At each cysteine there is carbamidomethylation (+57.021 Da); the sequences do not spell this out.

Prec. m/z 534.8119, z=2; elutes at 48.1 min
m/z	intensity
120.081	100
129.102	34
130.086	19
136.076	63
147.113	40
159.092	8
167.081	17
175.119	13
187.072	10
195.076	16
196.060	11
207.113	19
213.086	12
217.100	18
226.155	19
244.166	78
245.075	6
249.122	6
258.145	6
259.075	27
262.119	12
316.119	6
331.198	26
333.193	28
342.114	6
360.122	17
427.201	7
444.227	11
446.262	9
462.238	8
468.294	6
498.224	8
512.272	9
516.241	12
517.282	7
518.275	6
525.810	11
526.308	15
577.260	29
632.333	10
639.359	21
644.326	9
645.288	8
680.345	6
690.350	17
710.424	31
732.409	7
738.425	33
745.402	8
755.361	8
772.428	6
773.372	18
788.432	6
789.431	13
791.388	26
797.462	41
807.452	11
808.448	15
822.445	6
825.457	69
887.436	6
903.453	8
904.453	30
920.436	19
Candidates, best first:
1) (fo)-IRGINGVSPK 0.70
Neutral mass: 1067.609 Da
Fragment assignments:
ion	m/z
y_1-H2O	129.102
y_1-NH3	130.086
y_1	147.113
y_2-H2O	226.155
y_2	244.166
y_3	331.198
b_4	468.294
precursor-H2O(2+)	525.810
b_6	639.359
b_7	738.425
a_8	797.462
b_8-H2O	807.452
b_8	825.457

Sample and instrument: The biological source of the sample is Mus musculus. The study examines how ribosomal protein composition changes with age in mouse brain tissues (cerebellum, hippocampus, cortex) compared with liver. Monosomes and polysomes were isolated at juvenile, young adult and mature adult ages and their proteins quantified by LC-MS/MS. Only one run is present, which appears to be a spectral library acquisition. Enzyme used for proteolysis: trypsin. Data acquired on Orbitrap Fusion.